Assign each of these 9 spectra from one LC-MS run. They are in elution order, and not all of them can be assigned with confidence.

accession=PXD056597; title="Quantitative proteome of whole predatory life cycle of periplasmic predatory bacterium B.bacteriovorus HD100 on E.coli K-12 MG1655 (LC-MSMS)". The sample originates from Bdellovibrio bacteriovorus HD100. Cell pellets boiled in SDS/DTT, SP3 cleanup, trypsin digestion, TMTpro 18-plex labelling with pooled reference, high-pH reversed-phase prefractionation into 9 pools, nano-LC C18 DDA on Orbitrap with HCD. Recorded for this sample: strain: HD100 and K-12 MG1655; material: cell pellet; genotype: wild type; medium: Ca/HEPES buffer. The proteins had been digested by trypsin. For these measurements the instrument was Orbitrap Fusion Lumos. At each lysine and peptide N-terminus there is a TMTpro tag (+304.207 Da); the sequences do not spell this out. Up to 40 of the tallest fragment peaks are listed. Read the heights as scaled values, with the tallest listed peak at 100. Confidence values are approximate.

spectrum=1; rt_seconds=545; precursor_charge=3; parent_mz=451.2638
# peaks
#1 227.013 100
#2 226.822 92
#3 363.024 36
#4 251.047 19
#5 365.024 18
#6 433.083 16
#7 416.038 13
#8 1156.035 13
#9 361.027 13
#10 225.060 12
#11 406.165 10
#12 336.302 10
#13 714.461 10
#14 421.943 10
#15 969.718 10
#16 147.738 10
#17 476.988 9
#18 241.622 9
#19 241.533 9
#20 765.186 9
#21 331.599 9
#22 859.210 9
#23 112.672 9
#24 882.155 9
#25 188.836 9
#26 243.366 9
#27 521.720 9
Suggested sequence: no peptide assigned

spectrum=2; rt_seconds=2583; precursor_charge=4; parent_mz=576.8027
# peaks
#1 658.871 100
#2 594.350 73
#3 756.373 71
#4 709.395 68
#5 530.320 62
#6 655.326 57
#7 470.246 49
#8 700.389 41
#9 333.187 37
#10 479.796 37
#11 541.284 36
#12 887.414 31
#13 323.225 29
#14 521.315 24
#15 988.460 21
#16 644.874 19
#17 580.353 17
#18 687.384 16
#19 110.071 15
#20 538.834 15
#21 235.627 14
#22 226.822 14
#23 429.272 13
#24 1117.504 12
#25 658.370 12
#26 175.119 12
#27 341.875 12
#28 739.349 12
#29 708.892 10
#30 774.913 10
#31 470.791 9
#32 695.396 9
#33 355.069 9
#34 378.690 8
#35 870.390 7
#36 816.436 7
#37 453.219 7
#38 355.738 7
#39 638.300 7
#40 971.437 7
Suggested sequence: unknown

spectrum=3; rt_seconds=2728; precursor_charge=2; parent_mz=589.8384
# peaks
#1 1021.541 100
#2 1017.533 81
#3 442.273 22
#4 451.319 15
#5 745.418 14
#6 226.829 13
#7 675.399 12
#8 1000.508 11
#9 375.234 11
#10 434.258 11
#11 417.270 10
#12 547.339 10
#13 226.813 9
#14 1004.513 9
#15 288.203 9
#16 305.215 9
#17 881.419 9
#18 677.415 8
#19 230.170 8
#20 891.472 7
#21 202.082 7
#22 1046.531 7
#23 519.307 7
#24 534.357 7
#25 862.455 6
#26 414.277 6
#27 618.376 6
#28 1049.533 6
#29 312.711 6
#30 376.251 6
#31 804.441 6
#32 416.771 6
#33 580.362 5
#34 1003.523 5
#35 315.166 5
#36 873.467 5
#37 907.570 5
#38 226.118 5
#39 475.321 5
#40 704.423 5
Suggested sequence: EIQESLR
Estimated confidence: 55%
Peak assignments: 288.203 -> y2; 305.215 -> cleaved tag; 375.234 -> y3; 434.258 -> b1; 547.339 -> b2; 675.399 -> b3; 745.418 -> y6; 804.441 -> b4; 873.467 -> b5-H2O; 891.472 -> b5

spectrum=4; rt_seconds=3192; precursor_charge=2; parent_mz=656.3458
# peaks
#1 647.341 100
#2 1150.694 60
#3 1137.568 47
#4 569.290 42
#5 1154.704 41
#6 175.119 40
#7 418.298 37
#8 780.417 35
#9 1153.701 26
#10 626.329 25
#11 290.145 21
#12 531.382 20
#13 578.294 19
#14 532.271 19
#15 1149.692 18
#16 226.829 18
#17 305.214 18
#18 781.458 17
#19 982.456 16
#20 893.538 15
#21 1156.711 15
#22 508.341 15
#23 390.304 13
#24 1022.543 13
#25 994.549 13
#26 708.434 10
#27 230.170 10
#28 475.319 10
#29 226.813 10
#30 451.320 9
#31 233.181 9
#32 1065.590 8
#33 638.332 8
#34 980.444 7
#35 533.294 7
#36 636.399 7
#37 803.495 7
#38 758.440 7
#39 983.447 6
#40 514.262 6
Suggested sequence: no reliable match

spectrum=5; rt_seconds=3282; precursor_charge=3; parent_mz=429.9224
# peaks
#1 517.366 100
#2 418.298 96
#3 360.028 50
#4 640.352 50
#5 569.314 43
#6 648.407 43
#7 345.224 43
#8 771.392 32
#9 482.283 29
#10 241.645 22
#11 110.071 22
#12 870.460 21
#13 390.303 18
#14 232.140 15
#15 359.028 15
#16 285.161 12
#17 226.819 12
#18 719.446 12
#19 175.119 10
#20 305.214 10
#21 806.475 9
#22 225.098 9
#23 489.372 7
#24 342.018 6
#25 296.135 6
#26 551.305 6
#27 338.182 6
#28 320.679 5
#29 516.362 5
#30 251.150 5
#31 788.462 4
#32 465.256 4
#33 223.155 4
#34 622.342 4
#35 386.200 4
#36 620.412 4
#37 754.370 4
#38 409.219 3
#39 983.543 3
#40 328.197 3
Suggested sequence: unknown

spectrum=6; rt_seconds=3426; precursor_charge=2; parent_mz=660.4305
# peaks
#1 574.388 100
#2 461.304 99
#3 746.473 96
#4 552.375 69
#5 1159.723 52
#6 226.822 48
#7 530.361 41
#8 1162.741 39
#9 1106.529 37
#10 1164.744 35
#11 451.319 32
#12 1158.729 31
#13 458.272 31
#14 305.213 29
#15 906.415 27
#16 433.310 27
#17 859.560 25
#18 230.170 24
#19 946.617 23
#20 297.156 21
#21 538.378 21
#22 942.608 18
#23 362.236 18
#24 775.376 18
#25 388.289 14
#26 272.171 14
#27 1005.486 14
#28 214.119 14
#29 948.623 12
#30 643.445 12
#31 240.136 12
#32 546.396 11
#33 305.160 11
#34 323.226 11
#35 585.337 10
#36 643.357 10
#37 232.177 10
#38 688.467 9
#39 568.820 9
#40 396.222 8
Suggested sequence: unknown

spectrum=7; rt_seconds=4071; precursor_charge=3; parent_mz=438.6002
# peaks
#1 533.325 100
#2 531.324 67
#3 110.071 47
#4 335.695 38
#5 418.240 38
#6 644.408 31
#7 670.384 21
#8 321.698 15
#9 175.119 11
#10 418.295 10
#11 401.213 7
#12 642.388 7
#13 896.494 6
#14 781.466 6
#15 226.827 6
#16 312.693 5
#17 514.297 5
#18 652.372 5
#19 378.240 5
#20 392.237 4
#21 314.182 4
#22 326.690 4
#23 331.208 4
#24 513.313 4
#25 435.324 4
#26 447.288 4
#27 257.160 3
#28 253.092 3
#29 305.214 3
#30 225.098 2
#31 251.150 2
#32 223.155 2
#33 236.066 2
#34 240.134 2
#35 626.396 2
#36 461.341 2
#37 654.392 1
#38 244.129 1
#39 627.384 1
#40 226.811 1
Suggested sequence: LDHLLSGVR
Estimated confidence: 99%
Precursor mass error: -0.0 ppm; Explained intensity: 90%; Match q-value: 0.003; Protein: Cation efflux system protein, AcrB/AcrD/AcrF family protein (Bd2226, Q6ML00); Order not shown by the fragments: G7-V8
Peak assignments: 110.071 -> H immonium; 175.119 -> y1; 223.155 -> internal HL-CO; 225.098 -> internal DH-CO; 244.129 -> internal SGV; 251.150 -> internal HL; 253.092 -> internal DH; 257.160 -> y2-NH3; 305.214 -> cleaved tag; 314.182 -> y3-NH3; 326.690 -> b3-H2O++; 331.208 -> y3; 335.695 -> b3++; 392.237 -> b4++; 401.213 -> y4-NH3; 418.240 -> y4; 418.295 -> b1; 513.313 -> y5-H2O; 514.297 -> y5-NH3; 531.324 -> y5; 533.325 -> b2; 626.396 -> y6-H2O; 627.384 -> y6-NH3; 642.388 -> a3; 644.408 -> y6; 652.372 -> b3-H2O; 670.384 -> b3; 781.466 -> y7; 896.494 -> y8

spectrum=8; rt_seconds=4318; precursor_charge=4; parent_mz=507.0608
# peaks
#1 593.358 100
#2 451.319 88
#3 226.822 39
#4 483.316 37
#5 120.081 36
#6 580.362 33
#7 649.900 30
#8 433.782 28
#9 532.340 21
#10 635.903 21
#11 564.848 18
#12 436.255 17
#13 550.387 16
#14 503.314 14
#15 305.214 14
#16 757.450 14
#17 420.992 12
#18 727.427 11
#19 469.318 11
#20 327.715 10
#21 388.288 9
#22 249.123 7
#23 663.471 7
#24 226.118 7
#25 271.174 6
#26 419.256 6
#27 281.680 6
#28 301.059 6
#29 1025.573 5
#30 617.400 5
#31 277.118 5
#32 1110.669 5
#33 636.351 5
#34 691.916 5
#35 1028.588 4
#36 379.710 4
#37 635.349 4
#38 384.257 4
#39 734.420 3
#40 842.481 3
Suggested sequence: EKVYGLFEK
Estimated confidence: 98%
Precursor mass error: +0.6 ppm; Explained intensity: 62%; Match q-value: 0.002; Protein: NADH-quinone oxidoreductase subunit C/D (nuoC, Q6MIR5); Order not shown by the fragments: E1-K2
Peak assignments: 120.081 -> F immonium; 249.123 -> internal FE-CO; 277.118 -> internal FE; 281.680 -> y2-H2O++; 305.214 -> cleaved tag; 433.782 -> b2++; 451.319 -> y1; 483.316 -> b3++; 564.848 -> b4++; 580.362 -> y2; 593.358 -> b5++; 649.900 -> b6++; 727.427 -> y3; 1110.669 -> b4-H2O

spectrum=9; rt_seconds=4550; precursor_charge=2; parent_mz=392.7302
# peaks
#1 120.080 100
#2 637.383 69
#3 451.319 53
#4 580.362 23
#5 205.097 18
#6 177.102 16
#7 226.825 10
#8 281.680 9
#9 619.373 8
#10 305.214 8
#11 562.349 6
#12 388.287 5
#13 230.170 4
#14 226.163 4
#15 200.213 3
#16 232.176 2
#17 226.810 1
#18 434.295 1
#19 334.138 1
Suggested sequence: unknown